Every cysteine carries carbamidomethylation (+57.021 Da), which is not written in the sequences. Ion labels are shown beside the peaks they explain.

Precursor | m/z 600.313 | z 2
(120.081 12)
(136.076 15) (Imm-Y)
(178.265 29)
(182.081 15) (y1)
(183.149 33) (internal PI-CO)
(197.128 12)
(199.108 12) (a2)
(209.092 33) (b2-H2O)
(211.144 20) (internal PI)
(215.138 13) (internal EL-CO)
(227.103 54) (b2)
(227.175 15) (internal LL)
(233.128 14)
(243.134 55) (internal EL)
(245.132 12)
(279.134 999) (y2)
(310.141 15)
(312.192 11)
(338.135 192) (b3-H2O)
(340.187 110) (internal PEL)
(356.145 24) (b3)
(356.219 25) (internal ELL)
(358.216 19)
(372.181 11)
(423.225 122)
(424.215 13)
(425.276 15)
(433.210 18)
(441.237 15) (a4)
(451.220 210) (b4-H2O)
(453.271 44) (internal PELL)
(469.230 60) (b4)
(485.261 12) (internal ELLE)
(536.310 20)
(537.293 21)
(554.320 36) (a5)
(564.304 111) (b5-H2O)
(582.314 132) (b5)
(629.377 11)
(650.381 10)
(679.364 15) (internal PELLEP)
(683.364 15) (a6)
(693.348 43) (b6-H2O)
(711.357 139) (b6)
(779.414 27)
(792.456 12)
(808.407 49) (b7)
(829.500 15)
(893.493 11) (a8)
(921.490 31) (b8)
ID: EPELLEPIPY - 0.99
Modified residues: none
Explained intensity: 86%
Cleavages seen: 8 of 9
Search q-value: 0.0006
From protein: Large ribosomal subunit protein eL21 (Rpl21, O09167)
Precursor neutral mass: 1198.611 Da
Cleavage: one end was not made by the enzyme

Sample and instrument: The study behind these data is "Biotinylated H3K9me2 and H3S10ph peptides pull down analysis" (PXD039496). Organism of origin: Mus musculus. Recorded for this sample: strain: EGFP-SSC cell line; material: spermatogonial stem cell lysate; treatment: H3S10ph peptide bait; time: 48 h differentiation co-culture; extract: biotin-streptavidin peptide pull-down, on-bead digest. Cleavage enzyme: trypsin. Mass spectrometer used: Orbitrap Fusion Lumos. Multiply charged fragments may be listed at their singly charged m/z, since the data were charge-deconvoluted.